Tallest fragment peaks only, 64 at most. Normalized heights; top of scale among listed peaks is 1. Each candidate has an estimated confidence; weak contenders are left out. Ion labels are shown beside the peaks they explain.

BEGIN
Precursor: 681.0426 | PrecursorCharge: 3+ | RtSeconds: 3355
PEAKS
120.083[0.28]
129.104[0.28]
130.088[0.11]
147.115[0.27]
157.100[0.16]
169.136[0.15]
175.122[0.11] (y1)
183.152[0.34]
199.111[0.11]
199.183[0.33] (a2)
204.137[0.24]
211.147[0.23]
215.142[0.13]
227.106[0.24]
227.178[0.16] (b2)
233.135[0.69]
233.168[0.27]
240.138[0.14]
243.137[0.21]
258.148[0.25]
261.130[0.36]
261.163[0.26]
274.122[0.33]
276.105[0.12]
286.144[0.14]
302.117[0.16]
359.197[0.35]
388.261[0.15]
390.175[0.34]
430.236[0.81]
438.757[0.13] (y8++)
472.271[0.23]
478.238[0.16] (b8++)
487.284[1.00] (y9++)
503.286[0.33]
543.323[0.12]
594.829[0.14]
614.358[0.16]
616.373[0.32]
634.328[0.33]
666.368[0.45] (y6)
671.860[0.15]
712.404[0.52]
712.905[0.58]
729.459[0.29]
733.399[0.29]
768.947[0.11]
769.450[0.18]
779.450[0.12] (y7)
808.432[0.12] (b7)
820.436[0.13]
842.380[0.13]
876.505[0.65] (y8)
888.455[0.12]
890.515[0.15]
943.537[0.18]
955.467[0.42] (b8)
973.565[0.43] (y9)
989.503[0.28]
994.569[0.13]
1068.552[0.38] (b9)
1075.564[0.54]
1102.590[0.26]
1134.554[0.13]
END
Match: ILTDHDLM[+15.9949]LPPIGVYATR
Probability correct: 0.90
PTMs: oxidation on M8 | Formula: C92H149N23O27S | Error: +16.9 ppm | Explained intensity: 26% | Cleavage: one end was not made by the enzyme

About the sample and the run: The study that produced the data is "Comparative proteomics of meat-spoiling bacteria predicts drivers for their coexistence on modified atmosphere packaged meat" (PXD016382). The sample: material: bacterial cells; medium: meat simulation medium; time: exponential growth phase. The digestion used trypsin. MS2 spectra: HCD, acquired on Q Exactive HF-X.